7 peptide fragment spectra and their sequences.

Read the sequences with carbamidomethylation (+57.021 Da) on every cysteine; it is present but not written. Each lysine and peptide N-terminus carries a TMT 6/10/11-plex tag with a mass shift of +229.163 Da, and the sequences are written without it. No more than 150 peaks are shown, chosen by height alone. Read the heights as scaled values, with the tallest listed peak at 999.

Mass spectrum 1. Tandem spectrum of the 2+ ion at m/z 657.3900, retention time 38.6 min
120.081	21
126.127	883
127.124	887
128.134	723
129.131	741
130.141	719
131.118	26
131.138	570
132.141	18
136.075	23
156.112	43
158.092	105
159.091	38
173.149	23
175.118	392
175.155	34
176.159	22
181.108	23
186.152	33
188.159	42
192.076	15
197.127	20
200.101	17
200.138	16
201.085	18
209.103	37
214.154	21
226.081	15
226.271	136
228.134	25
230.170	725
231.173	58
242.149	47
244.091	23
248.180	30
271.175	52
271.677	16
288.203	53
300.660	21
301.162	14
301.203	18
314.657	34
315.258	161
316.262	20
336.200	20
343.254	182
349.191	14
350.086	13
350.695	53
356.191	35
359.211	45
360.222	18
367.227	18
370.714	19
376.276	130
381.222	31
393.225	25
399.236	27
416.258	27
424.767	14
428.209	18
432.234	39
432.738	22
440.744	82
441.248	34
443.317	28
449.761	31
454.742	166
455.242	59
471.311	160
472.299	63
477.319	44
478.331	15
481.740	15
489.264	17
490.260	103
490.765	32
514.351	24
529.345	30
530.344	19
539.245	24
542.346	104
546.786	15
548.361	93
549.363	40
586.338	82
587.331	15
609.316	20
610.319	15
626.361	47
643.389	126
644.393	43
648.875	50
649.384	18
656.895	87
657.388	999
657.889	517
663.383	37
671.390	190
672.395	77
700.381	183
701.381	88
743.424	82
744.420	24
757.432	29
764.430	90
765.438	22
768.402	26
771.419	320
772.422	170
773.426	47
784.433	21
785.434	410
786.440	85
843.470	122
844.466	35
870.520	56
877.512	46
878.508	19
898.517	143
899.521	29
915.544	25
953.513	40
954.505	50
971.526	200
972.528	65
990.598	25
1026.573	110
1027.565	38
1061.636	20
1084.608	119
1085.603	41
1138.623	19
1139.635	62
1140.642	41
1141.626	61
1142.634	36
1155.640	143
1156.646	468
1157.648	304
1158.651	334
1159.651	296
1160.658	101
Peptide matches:
* LQAENLQLR, almost certain
What each peak is: 126.13: tag reporter | 127.12: tag reporter | 128.13: tag reporter | 129.13: tag reporter | 130.14: tag reporter | 131.14: tag reporter | 132.14: tag reporter isotope | 158.09: y1-NH3 | 175.12: y1 | 230.17: cleaved tag | 231.17: cleaved tag isotope | 271.18: y2-NH3 | 288.20: y2 | 315.26: a1 | 316.26: a1 isotope | 343.25: b1 | 356.19: internal NLQ | 399.24: y3-NH3 | 416.26: y3 | 443.32: a2 | 471.31: b2 | 514.35: a3 | 529.35: y4 | 530.34: y4 isotope | 542.35: b3 | 626.36: y5-NH3 | 643.39: y5 | 644.39: y5 isotope | 648.88: precursor-NH3++ | 657.39: precursor++ | 657.89: precursor++ isotope | 671.39: b4 | 672.40: b4 isotope | 768.40: b5-NH3 | 785.43: b5 | 786.44: b5 isotope | 843.47: y7 | 844.47: y7 isotope | 870.52: a6 | 898.52: b6 | 899.52: b6 isotope | 953.51: y8-H2O | 954.51: y8-NH3 | 971.53: y8 | 972.53: y8 isotope | 1026.57: b7

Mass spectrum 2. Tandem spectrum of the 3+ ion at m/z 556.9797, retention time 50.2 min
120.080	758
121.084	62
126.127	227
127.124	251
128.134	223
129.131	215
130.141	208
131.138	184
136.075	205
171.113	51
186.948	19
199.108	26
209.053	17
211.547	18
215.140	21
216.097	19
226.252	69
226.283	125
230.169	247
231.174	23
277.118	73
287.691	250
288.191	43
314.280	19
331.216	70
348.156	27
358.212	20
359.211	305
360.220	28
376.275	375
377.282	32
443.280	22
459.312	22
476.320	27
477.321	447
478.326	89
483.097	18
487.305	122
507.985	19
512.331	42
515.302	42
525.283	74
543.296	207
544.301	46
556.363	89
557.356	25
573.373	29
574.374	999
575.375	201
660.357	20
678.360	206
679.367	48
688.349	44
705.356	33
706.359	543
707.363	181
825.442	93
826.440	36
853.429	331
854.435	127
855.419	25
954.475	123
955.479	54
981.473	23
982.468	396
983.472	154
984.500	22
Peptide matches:
* EPSYFEIPTK, almost certain
What each peak is: 120.08: Imm-F | 121.08: Imm-F isotope | 126.13: tag reporter | 127.12: tag reporter | 128.13: tag reporter | 129.13: tag reporter | 130.14: tag reporter | 131.14: tag reporter | 136.08: Imm-Y | 171.11: internal PT-CO | 199.11: internal PT | 230.17: cleaved tag | 231.17: cleaved tag isotope | 277.12: internal FE | 287.69: y3++ | 288.19: y3++ isotope | 331.22: a1 | 348.16: internal PSY | 359.21: b1 | 376.28: y1 | 377.28: y1 isotope | 459.31: y2-H2O | 477.32: y2 | 478.33: y2 isotope | 515.30: a3 | 525.28: b3-H2O | 543.30: b3 | 544.30: b3 isotope | 556.36: y3-H2O | 574.37: y3 | 575.38: y3 isotope | 678.36: a4 | 679.37: a4 isotope | 688.35: b4-H2O | 706.36: b4 | 707.36: b4 isotope | 853.43: b5 | 854.44: b5 isotope | 954.48: a6 | 955.48: a6 isotope | 982.47: b6 | 983.47: b6 isotope

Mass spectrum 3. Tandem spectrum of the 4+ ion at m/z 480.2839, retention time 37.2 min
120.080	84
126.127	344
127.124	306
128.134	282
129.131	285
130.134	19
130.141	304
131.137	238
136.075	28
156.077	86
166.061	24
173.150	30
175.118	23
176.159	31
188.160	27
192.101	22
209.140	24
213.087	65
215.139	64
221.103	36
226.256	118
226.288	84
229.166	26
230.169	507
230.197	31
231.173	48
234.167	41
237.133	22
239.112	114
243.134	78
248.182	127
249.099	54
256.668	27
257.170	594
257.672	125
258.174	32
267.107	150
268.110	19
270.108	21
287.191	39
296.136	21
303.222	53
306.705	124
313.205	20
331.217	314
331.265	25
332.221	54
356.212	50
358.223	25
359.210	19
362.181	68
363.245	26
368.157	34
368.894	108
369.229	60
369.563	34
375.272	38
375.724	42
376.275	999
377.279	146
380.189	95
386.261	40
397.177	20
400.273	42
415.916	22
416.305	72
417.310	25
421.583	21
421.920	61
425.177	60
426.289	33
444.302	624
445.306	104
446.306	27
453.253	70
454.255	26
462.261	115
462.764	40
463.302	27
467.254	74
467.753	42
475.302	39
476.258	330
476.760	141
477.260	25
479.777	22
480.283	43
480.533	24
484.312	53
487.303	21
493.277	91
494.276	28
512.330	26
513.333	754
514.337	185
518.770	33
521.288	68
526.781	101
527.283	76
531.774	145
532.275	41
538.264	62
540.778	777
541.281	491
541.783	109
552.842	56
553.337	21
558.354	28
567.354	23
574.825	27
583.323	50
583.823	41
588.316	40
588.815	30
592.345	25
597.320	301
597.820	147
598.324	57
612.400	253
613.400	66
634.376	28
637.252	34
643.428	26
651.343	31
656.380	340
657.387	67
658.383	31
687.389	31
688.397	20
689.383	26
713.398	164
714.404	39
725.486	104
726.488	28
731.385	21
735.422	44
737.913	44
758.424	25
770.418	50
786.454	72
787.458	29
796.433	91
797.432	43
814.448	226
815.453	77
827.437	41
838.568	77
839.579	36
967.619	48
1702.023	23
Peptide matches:
* TLPDGTHELIVHK, almost certain
What each peak is: 126.13: tag reporter | 127.12: tag reporter | 128.13: tag reporter | 129.13: tag reporter | 130.13: tag reporter | 130.14: tag reporter | 131.14: tag reporter | 209.14: internal VH-CO | 213.09: internal PD | 215.14: internal EL-CO | 221.10: internal TH-H2O | 230.17: cleaved tag | 231.17: cleaved tag isotope | 237.13: internal VH | 239.11: internal TH | 243.13: internal EL | 249.10: internal HE-H2O | 257.17: y2++ | 257.67: y2++ isotope | 258.17: y2++ 2nd isotope | 267.11: internal HE | 268.11: internal HE isotope | 270.11: internal PDG | 296.14: internal GTH | 303.22: a1 | 306.71: y3++ | 331.22: b1 | 332.22: b1 isotope | 362.18: internal HEL-H2O | 363.25: y4++ | 368.16: internal THE | 368.89: y7+++ | 369.23: y7+++ isotope | 369.56: y7+++ 2nd isotope | 376.28: y1 | 377.28: y1 isotope | 380.19: internal HEL | 416.31: a2 | 417.31: a2 isotope | 421.58: y9+++ | 425.18: internal GTHE | 426.29: b2-H2O | 444.30: b2 | 445.31: b2 isotope | 446.31: b2 2nd isotope | 463.30: internal LIVH | 467.25: b7-H2O++ | 467.75: b7-H2O++ isotope | 475.30: y6-H2O++ | 476.26: b7++ | 476.76: b7++ isotope | 477.26: b7++ 2nd isotope | 480.28: precursor++++ | 480.53: precursor++++ isotope | 484.31: y6++ | 493.28: internal HELI | 494.28: internal HELI isotope | 513.33: y2 | 514.34: y2 isotope | 531.77: b8-H2O++ | 532.28: b8-H2O++ isotope | 540.78: b8++ | 541.28: b8++ isotope | 541.78: b8++ 2nd isotope | 552.84: y7++ | 588.32: b9-H2O++ | 588.82: b9-H2O++ isotope | 597.32: b9++ | 597.82: b9++ isotope | 598.32: b9++ 2nd isotope | 612.40: y3 | 613.40: y3 isotope | 637.25: internal PDGTHE | 656.38: b4 | 657.39: b4 isotope | 689.38: y10++ | 713.40: b5 | 714.40: b5 isotope | 725.49: y4 | 726.49: y4 isotope | 737.91: y11++ | 786.45: a6 | 787.46: a6 isotope | 796.43: b6-H2O | 797.43: b6-H2O isotope | 814.45: b6 | 815.45: b6 isotope | 838.57: y5 | 839.58: y5 isotope | 967.62: y6

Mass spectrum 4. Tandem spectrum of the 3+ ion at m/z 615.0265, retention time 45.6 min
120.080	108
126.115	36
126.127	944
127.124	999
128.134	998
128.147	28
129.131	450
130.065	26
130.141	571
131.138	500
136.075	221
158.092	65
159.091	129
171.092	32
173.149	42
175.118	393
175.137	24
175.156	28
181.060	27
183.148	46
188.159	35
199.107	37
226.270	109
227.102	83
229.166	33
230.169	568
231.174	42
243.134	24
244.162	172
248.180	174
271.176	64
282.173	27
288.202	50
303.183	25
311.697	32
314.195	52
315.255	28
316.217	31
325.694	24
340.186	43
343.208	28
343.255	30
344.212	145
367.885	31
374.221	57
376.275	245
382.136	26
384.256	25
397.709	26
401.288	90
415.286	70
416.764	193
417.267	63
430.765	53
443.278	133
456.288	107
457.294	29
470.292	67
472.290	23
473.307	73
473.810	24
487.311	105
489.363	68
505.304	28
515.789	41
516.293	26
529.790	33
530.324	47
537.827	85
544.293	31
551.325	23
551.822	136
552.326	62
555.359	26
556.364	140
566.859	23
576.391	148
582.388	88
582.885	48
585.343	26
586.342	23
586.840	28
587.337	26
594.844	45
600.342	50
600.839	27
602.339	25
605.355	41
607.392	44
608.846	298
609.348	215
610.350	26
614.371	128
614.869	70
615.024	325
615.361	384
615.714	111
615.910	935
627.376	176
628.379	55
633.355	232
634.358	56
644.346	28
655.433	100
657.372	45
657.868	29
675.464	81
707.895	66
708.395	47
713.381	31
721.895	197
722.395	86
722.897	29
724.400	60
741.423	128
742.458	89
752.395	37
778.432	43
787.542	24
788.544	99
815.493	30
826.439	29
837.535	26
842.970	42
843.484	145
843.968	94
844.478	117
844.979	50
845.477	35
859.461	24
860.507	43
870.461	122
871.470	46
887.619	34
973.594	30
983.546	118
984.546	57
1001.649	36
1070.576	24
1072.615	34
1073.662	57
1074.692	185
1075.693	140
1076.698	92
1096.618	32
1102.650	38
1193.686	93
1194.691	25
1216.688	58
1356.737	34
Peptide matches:
* TRYPILENPEILR, almost certain
What each peak is: 126.12: tag reporter | 126.13: tag reporter | 127.12: tag reporter | 128.13: tag reporter | 129.13: tag reporter | 130.14: tag reporter | 131.14: tag reporter | 136.08: Imm-Y | 158.09: y1-NH3 | 175.12: y1 | 199.11: internal PE-CO | 227.10: internal PE | 230.17: cleaved tag | 231.17: cleaved tag isotope | 243.13: internal LE | 244.16: b2++ | 271.18: y2-NH3 | 288.20: y2 | 314.20: y5++ | 325.69: b3++ | 340.19: internal PEI | 374.22: b4++ | 384.26: y3-NH3 | 401.29: y3 | 430.77: b5++ | 470.29: b2-NH3 | 487.31: b2 | 530.32: y4 | 551.82: b7++ | 552.33: b7++ isotope | 600.34: b8-NH3++ | 600.84: b8-NH3++ isotope | 608.85: b8++ | 609.35: b8++ isotope | 615.02: precursor+++ | 615.36: precursor+++ isotope | 627.38: y5 | 628.38: y5 isotope | 633.36: b3-NH3 | 634.36: b3-NH3 isotope | 657.37: b9++ | 657.87: b9++ isotope | 713.38: b10-NH3++ | 721.90: b10++ | 722.40: b10++ isotope | 722.90: b10++ 2nd isotope | 724.40: y6-NH3 | 741.42: y6 | 778.43: b11++ | 843.48: b5-NH3 | 860.51: b5 | 870.46: y7 | 871.47: y7 isotope | 973.59: b6 | 983.55: y8 | 984.55: y8 isotope | 1096.62: y9 | 1102.65: b7 | 1193.69: y10 | 1194.69: y10 isotope | 1216.69: b8 | 1356.74: y11

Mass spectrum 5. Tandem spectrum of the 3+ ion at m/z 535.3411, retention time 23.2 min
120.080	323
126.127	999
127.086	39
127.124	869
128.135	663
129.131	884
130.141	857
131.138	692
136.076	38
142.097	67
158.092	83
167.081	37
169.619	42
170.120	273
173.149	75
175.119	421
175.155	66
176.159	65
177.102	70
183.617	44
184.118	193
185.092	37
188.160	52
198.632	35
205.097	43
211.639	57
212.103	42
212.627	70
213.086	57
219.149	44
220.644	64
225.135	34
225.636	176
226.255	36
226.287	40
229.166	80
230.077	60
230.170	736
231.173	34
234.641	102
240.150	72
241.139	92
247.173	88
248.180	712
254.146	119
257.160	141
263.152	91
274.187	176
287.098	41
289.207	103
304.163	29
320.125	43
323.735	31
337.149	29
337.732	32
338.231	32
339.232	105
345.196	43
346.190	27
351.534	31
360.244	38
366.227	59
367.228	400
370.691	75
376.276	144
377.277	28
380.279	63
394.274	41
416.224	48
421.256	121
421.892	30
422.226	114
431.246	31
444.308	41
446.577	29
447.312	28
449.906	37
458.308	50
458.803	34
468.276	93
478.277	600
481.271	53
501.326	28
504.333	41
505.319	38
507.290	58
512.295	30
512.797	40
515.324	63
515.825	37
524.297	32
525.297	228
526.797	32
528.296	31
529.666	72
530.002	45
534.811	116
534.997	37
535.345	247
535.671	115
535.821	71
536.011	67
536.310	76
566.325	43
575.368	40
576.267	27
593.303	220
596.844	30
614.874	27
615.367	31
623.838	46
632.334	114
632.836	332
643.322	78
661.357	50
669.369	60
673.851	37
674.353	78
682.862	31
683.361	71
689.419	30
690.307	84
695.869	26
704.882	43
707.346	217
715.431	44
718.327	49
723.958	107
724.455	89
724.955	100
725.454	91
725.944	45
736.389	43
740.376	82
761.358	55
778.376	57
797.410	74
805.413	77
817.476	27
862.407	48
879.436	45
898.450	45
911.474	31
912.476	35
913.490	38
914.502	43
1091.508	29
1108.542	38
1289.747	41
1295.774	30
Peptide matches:
* KSLQNAQK, highly likely
What each peak is: 126.13: tag reporter | 127.12: tag reporter | 128.14: tag reporter | 129.13: tag reporter | 130.14: tag reporter | 131.14: tag reporter | 230.17: cleaved tag | 231.17: cleaved tag isotope | 337.73: b2++ | 376.28: y1 | 377.28: y1 isotope | 394.27: b3++ | 458.31: b4++ | 504.33: y2 | 515.32: b5++ | 515.83: b5++ isotope | 529.67: precursor-NH3+++ | 530.00: precursor-NH3+++ isotope | 575.37: y3 | 614.87: b7++ | 689.42: y4 | 817.48: y5

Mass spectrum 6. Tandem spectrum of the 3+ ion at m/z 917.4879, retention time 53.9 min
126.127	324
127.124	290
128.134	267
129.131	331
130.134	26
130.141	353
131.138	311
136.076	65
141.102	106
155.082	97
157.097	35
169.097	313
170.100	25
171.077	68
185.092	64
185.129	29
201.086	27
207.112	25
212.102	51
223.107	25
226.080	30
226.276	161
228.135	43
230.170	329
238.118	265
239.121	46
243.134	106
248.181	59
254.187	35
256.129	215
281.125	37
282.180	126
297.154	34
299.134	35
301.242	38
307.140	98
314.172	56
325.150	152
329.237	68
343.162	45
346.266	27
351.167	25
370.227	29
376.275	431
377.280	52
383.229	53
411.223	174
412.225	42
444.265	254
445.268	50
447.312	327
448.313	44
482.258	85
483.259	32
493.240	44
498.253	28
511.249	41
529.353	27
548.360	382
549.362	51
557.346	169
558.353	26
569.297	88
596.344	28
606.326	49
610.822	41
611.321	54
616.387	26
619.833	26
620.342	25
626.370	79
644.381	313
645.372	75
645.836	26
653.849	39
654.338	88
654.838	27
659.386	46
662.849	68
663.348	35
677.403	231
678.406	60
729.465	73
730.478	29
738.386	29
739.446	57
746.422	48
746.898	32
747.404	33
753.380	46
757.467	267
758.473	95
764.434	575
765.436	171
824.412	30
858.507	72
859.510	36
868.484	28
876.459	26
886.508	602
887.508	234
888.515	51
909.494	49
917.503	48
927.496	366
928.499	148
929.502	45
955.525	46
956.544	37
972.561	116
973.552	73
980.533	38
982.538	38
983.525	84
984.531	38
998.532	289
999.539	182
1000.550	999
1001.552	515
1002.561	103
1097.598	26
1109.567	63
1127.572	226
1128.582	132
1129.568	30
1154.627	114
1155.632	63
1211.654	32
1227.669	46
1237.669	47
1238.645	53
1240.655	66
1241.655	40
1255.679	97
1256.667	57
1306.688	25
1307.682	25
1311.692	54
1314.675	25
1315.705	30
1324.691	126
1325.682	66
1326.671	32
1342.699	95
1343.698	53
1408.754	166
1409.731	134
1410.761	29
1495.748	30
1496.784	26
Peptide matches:
* VDISLENPGTSPALEAYSETAK, almost certain
What each peak is: 126.13: tag reporter | 127.12: tag reporter | 128.13: tag reporter | 129.13: tag reporter | 130.13: tag reporter | 130.14: tag reporter | 131.14: tag reporter | 136.08: Imm-Y | 141.10: internal PA-CO | 155.08: internal PG | 157.10: internal SP-CO | 169.10: internal PA | 170.10: internal PA isotope | 185.09: internal SP | 185.13: internal AL | 201.09: internal EA | 212.10: internal NP | 230.17: cleaved tag | 238.12: internal PGT-H2O | 239.12: internal PGT-H2O isotope | 243.13: internal LE | 256.13: internal PGT | 282.18: internal PAL | 301.24: a1 | 314.17: internal ALE | 329.24: b1 | 343.16: internal PGTS | 376.28: y1 | 377.28: y1 isotope | 411.22: internal PALE | 412.23: internal PALE isotope | 444.27: b2 | 445.27: b2 isotope | 447.31: y2 | 448.31: y2 isotope | 482.26: internal PALEA | 483.26: internal PALEA isotope | 511.25: internal PGTSPA | 529.35: a3 | 548.36: y3 | 549.36: y3 isotope | 557.35: b3 | 558.35: b3 isotope | 616.39: a4 | 626.37: b4-H2O | 644.38: b4 | 659.39: y4-H2O | 677.40: y4 | 678.41: y4 isotope | 729.47: a5 | 739.45: b5-H2O | 746.42: y5-H2O | 747.40: y5-NH3 | 757.47: b5 | 758.47: b5 isotope | 764.43: y5 | 765.44: y5 isotope | 858.51: a6 | 859.51: a6 isotope | 868.48: b6-H2O | 886.51: b6 | 887.51: b6 isotope | 888.52: b6 2nd isotope | 909.49: y6-H2O | 927.50: y6 | 928.50: y6 isotope | 929.50: y6 2nd isotope | 972.56: a7 | 980.53: y7-H2O | 982.54: b7-H2O | 983.53: b7-NH3 | 984.53: b7-NH3 isotope | 998.53: y7 | 999.54: y7 isotope | 1000.55: b7 | 1001.55: b7 isotope | 1002.56: b7 2nd isotope | 1097.60: b8 | 1109.57: y8-H2O | 1127.57: y8 | 1128.58: y8 isotope | 1154.63: b9 | 1155.63: b9 isotope | 1227.67: a10 | 1237.67: b10-H2O | 1238.65: b10-NH3 | 1240.66: y9 | 1241.66: y9 isotope | 1255.68: b10 | 1311.69: y10 | 1324.69: b11-H2O | 1342.70: b11 | 1343.70: b11 isotope | 1408.75: y11

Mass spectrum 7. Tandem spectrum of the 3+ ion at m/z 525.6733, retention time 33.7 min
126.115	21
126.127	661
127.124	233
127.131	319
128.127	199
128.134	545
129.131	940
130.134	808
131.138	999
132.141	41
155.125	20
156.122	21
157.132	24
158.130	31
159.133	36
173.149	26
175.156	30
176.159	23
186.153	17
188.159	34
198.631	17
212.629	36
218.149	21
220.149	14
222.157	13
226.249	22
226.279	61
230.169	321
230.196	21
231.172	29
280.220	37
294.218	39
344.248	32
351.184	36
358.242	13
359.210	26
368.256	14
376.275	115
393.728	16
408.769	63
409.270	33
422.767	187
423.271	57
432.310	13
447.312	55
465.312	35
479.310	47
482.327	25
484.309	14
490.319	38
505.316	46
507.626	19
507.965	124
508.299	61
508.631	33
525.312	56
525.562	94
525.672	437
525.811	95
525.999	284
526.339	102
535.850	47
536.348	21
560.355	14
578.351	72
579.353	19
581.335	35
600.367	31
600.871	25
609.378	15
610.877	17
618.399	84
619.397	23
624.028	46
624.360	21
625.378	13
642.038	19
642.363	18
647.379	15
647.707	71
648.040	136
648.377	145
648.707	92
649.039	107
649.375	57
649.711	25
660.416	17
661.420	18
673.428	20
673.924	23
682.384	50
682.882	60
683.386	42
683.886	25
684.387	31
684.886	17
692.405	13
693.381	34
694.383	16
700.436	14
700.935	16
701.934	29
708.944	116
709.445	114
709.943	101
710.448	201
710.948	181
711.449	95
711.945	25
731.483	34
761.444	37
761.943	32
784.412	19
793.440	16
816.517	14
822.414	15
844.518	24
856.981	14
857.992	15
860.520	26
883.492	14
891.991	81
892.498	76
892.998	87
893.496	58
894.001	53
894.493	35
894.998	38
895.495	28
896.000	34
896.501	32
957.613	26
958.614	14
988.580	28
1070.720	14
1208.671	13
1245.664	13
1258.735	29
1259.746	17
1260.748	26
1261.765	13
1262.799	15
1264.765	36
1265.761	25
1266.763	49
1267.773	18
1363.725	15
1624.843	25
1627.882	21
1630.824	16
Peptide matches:
* KQEILEK, almost certain
What each peak is: 126.12: tag reporter | 126.13: tag reporter | 127.12: tag reporter | 127.13: tag reporter | 128.13: tag reporter | 128.13: tag reporter | 129.13: tag reporter | 130.13: tag reporter | 131.14: tag reporter | 132.14: tag reporter isotope | 230.17: cleaved tag | 231.17: cleaved tag isotope | 294.22: b1++ | 358.24: b2++ | 376.28: y1 | 422.77: b3++ | 423.27: b3++ isotope | 479.31: b4++ | 505.32: y2 | 525.67: precursor+++ | 535.85: b5++ | 536.35: b5++ isotope | 600.37: b6++ | 600.87: b6++ isotope | 618.40: y3 | 619.40: y3 isotope | 731.48: y4 | 816.52: a3 | 844.52: b3 | 860.52: y5 | 957.61: b4 | 958.61: b4 isotope | 988.58: y6

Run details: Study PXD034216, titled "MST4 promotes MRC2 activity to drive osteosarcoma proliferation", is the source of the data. Source species: Homo sapiens. Proteolysis was carried out with trypsin. Which instrument and fragmentation? Orbitrap Fusion and HCD.